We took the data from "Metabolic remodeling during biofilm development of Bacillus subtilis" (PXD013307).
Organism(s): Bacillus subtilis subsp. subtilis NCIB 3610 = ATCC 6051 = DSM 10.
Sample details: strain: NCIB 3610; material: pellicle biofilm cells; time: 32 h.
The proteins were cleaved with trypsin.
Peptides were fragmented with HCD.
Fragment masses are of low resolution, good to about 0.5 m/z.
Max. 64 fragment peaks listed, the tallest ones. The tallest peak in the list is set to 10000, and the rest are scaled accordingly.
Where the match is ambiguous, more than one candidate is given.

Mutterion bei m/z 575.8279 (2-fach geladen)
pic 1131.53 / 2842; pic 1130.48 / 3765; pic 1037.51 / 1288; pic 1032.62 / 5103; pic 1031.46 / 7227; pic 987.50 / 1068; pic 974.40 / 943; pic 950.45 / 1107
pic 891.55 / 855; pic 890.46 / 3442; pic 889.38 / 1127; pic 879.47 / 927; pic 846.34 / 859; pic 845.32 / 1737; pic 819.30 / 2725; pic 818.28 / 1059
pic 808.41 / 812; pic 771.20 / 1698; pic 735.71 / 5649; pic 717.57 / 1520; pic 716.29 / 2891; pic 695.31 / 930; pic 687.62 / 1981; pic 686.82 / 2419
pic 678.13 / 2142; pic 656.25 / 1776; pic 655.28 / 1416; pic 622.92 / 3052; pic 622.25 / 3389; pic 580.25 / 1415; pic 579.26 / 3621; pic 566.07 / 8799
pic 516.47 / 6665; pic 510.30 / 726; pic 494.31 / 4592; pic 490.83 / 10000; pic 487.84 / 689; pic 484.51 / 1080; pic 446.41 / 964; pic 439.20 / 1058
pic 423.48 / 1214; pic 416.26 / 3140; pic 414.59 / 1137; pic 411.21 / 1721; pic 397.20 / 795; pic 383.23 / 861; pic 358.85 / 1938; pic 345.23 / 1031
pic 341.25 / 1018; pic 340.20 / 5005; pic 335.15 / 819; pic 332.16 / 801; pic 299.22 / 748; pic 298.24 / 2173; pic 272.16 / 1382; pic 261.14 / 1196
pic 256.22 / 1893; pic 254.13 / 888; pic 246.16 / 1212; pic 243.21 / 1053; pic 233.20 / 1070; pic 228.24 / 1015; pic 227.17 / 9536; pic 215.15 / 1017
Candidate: ISAAINALSYK
Estimated confidence: 0.90
PTMs: none | Theoretical neutral mass: 1149.6394 Da | Precursor mass error: +1.6 ppm | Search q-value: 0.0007 | Protein: Uncharacterized oxidoreductase YcsN (ycsN, P42972) | Observed mass: 1149.641 Da | Order not shown by the fragments: N6-A7, S9-K11
Peak identities:
ion	m/z
y(3)	397.20
y(4)	510.30
y(6)	695.31
y(7)	808.41
y(8)	879.47
y(9)	950.45
y(10)	1037.51
b(3)	272.16
b(3)-H2O	254.13
b(10)-NH3	987.50